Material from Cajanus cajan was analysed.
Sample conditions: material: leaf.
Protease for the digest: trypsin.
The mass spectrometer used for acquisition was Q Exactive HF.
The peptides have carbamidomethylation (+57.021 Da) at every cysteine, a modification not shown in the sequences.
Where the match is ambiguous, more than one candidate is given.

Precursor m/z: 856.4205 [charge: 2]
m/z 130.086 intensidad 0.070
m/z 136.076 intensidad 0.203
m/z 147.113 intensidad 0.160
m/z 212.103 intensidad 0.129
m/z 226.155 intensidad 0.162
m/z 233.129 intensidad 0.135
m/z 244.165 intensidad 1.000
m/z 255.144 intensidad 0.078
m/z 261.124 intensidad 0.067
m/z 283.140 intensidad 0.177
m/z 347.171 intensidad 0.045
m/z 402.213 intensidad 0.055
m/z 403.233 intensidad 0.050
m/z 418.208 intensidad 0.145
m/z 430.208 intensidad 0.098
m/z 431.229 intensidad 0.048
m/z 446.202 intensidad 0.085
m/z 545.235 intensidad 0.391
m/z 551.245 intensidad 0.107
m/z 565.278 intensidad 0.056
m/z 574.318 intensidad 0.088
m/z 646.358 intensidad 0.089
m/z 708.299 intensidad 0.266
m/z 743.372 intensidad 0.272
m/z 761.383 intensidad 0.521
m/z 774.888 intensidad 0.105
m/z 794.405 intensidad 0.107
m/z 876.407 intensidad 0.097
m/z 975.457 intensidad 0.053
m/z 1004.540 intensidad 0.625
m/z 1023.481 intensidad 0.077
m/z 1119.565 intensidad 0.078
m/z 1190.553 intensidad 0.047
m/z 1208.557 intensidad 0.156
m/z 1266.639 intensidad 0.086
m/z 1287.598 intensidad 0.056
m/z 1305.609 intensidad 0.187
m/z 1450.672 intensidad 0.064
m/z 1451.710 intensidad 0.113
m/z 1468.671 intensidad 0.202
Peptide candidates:
* YPGGAFDPLGYSKDPK (99%)
Formula: C80H114N18O24
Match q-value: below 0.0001
Organism: Cajanus cajan
Order not fixed by the main ion series: G3-A5, P8-L9, S12-D14
Fragment ions:
- 130.086: y1-NH3+
- 136.076: imm(Y)
- 147.113: y1+
- 212.103: internal PGG
- 226.155: y2-H2O+
- 233.129: a2+
- 244.165: y2+
- 261.124: b2+
- 283.140: internal PGGA
- 418.208: a5+
- 430.208: internal PGGAF
- 431.229: internal PLGY
- 446.202: b5+
- 545.235: internal PGGAFD
- 574.318: y5+
- 646.358: internal PLGYSK
- 708.299: b7+
- 774.888: y15++
- 794.405: y7+
- 975.457: b10+
- 1004.540: y9+
- 1119.565: y10+
- 1266.639: y11+
- 1450.672: b14-H2O+
- 1451.710: y14+
- 1468.671: b14+